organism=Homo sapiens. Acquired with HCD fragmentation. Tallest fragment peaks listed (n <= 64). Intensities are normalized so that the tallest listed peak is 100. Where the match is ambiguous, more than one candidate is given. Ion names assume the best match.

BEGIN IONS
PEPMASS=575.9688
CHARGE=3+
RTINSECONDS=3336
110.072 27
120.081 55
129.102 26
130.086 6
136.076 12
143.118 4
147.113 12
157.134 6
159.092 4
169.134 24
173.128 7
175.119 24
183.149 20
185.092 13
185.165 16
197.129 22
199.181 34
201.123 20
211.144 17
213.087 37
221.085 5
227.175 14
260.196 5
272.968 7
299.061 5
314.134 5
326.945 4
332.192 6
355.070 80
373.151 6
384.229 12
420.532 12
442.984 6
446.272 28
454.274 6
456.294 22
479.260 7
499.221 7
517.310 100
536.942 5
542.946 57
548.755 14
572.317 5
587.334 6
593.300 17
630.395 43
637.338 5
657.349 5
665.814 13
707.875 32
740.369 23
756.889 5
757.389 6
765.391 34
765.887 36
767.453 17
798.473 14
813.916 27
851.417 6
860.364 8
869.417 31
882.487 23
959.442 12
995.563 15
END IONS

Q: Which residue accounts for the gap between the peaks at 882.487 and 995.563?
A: The gap is 113.076, which matches leucine or isoleucine (L/I), residue mass 113.084.

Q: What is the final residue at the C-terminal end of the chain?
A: R, arginine.

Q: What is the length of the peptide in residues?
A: The peptide is 16 residues long.

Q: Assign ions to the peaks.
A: 517.310 y5 | 542.946 y15(3+) | 120.081 imm. F | 630.395 y6 | 213.087 PD internal | 765.887 y14(2+) iso1 | 765.391 y14(2+) | 707.875 y13(2+) | 446.272 y4 | 110.072 imm. H | 813.916 y15(2+) | 175.119 y1 | 169.134 a2 | 882.487 y8 | 197.129 b2 | 201.123 SL internal | 767.453 y7 | 995.563 y9 | 548.755 b10(2+) | 185.092 PD-CO internal | 384.229 y7(2+) | 959.442 b9 | 173.128 SL-CO internal | 479.260 IDHL internal | 314.134 PDT internal | 657.349 y12(2+)

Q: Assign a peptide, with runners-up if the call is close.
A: VPDTNGFIDHLASLAR - 0.99